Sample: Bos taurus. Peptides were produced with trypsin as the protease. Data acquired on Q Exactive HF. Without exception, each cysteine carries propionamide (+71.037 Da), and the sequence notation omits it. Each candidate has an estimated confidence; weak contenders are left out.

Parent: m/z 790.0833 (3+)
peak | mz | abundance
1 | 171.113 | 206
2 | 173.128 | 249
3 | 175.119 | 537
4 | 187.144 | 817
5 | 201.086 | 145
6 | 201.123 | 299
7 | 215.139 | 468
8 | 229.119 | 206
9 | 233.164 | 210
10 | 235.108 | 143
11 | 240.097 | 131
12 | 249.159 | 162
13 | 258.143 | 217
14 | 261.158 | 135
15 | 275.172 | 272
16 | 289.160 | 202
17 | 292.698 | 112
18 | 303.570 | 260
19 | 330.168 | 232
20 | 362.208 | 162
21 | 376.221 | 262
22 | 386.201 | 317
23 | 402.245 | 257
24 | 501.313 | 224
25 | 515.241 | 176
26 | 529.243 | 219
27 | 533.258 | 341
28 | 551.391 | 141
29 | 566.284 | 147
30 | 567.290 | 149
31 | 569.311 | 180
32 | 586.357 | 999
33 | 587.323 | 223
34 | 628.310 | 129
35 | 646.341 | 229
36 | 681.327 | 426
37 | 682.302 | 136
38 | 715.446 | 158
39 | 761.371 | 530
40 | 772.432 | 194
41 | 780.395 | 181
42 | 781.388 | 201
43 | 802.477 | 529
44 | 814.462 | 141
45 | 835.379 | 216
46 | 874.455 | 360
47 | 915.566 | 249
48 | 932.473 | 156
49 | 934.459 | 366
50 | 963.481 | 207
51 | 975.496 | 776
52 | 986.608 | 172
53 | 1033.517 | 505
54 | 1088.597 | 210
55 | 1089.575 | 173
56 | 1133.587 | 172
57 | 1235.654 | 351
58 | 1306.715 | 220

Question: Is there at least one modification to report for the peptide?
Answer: The answer is no.

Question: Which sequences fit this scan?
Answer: TLFTGSLENVAFITLDIEEQK (confidence 0.99)

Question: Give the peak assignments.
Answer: a2 = 187.144, y8 = 975.496, y6 = 761.371, b2 = 215.139, y7 = 874.455, y10 = 1235.654, y4 = 533.258, y3-18 = 386.201, y2 = 275.172, SLE internal = 330.168, y5 = 646.341, y2-17 = 258.143, y9 = 1088.597, b9 = 963.481, b11 = 1133.587, b3 = 362.208
Apparently also in the isolation window: KPLVIIAEDVDGEALSTLVLNR [z=3] - y1 = 175.119, y2 = 289.160, y3 = 402.245, y4 = 501.313, b5 = 551.391, y6 = 715.446, y7 = 802.477, y8 = 915.566, y9 = 986.608